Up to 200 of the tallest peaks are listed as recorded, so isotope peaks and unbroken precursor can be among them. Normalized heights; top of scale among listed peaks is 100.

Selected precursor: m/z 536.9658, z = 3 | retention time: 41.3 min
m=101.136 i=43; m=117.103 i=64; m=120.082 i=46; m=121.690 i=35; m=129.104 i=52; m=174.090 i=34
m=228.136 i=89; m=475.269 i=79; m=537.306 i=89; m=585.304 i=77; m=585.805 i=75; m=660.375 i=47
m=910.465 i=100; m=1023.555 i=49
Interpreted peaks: 120.082 imm. F; 228.136 b2; 585.304 y10++; 585.805 y10++ 13C; 660.375 y5
Call: VQLVGFGTFEVKER (60%); alternatively anything else (40%)
Observed mass: 1607.876 Da

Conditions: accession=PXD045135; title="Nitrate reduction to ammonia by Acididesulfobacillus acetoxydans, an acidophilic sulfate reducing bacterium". Source organism: Acididesulfobacillus acetoxydans. The sample: strain: DSM 29876; material: cells; medium: anoxic basal medium with glycerol and yeast extract; time: mid-exponential phase; treatment: nitrate as electron acceptor (20 mM nitrate). The enzyme used for digestion was trypsin. Data were collected with HCD fragmentation on Orbitrap Exploris 480.